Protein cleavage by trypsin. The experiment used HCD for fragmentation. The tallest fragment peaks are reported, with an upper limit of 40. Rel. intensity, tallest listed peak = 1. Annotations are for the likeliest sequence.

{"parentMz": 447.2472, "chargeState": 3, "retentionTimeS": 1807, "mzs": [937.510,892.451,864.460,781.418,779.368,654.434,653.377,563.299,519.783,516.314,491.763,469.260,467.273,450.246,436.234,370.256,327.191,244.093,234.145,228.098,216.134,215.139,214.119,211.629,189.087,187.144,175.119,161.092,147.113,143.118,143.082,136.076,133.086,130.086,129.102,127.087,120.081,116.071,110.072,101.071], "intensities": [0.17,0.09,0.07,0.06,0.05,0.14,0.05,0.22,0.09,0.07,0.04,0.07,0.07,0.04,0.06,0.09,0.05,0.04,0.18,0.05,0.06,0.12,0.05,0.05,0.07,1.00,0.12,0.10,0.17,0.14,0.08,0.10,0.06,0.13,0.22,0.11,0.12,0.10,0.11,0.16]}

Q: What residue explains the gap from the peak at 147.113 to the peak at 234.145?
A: The gap amounts to 87.032; the matching residue is serine (S) at residue mass 87.032.

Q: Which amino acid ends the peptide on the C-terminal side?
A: K (lysine).

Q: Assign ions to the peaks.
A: 147.113 (y1) | 234.145 (y2) | 781.418 (y6) | 937.510 (y8) | 469.260 (y8^2) | 519.783 (y9^2) | 563.299 (y10^2) | 215.139 (b2) | 129.102 (y1-H2O) | 130.086 (y1-NH3) | 216.134 (y2-H2O) | 187.144 (a2) | 161.092 (int(ST-CO)) | 189.087 (int(ST)) | 136.076 (immonium Y)

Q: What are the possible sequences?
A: TLSTGVDRYISK
Assignment confidence: high, 99%

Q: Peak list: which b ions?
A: b2.

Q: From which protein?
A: Complement C3 (C3, Q2UVX4, Bos taurus), residues 1419 to 1430.

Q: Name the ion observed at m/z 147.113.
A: m/z 147.113: y1, the last residue (K), charge 1+.